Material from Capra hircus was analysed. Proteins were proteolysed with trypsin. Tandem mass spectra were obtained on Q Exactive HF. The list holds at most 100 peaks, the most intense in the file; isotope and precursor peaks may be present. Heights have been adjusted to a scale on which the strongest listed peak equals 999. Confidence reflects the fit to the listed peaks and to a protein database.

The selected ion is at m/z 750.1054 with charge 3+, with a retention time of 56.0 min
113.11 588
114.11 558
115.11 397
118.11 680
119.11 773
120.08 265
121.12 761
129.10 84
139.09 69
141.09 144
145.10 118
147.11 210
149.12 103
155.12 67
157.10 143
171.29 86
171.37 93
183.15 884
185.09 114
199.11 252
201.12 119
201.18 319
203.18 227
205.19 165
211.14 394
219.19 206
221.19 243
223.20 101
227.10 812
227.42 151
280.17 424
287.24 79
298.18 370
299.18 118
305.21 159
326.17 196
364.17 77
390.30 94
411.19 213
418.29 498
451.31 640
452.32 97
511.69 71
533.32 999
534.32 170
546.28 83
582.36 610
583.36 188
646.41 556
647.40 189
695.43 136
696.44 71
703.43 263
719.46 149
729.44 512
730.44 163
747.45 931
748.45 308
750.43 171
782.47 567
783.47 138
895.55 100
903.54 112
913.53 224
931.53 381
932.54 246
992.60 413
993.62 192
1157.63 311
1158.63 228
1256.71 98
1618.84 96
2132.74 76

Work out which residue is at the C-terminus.
Lysine, written K.

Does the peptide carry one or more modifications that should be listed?
Yep: an iTRAQ 8-plex tag on the N-terminus and an iTRAQ 8-plex tag on K15.

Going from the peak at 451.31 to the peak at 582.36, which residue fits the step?
The observed gap, 131.05, agrees with the residue mass of methionine (M), 131.04.

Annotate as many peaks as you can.
113.11 (reporter ion); 114.11 (reporter ion); 115.11 (reporter ion); 118.11 (reporter ion); 119.11 (reporter ion); 121.12 (reporter ion); 157.10 (PS-CO internal); 183.15 (PL-CO internal); 185.09 (PS internal); 199.11 (TP internal); 211.14 (PL internal); 227.10 (PE internal); 280.17 (PLS-H2O internal); 298.18 (PLS internal); 299.18 (PLS internal+i); 326.17 (PEV internal); 390.30 (a1); 418.29 (b1); 451.31 (y1); 452.32 (y1+i); 533.32 (b2); 534.32 (b2+i); 582.36 (y2); 583.36 (y2+i); 646.41 (b3); 647.40 (b3+i); 695.43 (y3); 696.44 (y3+i); 719.46 (a4); 729.44 (b4-H2O); 730.44 (b4-H2O+i); 747.45 (b4); 748.45 (b4+i); 782.47 (y4); 783.47 (y4+i); 895.55 (y5); 903.54 (a6); 913.53 (b6-H2O); 931.53 (b6); 932.54 (b6+i); 992.60 (y6); 1157.63 (b8); 1158.63 (b8+i); 1256.71 (b9)

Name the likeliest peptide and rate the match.
* (itraq8)-LDLTPSPEVPLSIMK(itraq8), probability 99%